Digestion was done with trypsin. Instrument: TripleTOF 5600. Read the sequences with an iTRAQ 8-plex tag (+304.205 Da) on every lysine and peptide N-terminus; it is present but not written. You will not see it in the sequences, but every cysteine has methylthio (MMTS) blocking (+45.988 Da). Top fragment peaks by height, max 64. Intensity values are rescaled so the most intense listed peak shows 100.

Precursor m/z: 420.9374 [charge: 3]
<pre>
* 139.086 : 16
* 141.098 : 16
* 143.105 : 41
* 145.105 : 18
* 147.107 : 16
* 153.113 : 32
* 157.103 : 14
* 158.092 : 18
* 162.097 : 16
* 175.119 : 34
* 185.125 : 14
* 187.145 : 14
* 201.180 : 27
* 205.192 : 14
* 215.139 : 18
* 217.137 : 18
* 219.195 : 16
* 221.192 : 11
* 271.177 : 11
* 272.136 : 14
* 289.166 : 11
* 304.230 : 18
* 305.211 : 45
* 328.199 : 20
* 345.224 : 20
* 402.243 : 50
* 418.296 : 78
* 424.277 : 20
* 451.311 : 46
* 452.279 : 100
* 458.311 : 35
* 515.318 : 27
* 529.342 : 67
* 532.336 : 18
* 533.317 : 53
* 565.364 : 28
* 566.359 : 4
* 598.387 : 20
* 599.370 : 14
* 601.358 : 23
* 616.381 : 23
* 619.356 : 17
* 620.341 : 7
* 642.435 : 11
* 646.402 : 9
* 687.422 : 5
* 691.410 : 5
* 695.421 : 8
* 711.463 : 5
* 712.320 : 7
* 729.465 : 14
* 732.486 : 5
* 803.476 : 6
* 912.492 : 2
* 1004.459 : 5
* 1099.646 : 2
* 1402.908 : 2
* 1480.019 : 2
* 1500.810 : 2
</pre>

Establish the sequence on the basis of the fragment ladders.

Precursor neutral mass is 1259.790 Da (m/z 420.9374, charge state 3+).

The y series is read from the C-terminus and starts from water plus a proton (19.018):
y1 175.119: +156.101 = R
y3 345.224: +170.105 = a gap consistent with A + V, or G + L/I
y4 458.311: +113.087 = L/I
y5 529.342: +71.031 = A
y6 642.435: +113.093 = L/I
y7 729.465: +87.030 = S
Step from the last y ion to MH+: 531.33 = a gap consistent with A + R, or L/I + N, or Q + V, after taking off the terminal +304.21

b ladder from the N-terminus, baseline proton = 1.007:
b1 418.296: +417.289 = L/I with the terminal +304.21
b2 532.336: +114.040 = N

From these steps alone: LNSLAL{170.105}R. I and L are not distinguished.

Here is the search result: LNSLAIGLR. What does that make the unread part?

The gap of 170.105 is GL, calculated 170.106.
Calculated mass 1259.787 Da; observed 1259.790 Da.

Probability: 0.99
Peak assignments:
- y1 +R, 175.119
- y3 +GL, 345.224
- y4 +I, 458.311
- y5 +A, 529.342
- y6 +L, 642.435
- y7 +S, 729.465
- b1 +L, 418.296
- b2 +N, 532.336
- y1-NH3, 158.092
- y2-NH3, 271.177
- y3-NH3, 328.199
- y7-H2O, 711.463
- b2-NH3, 515.318
- b3-H2O, 601.358
- whole tag, 305.211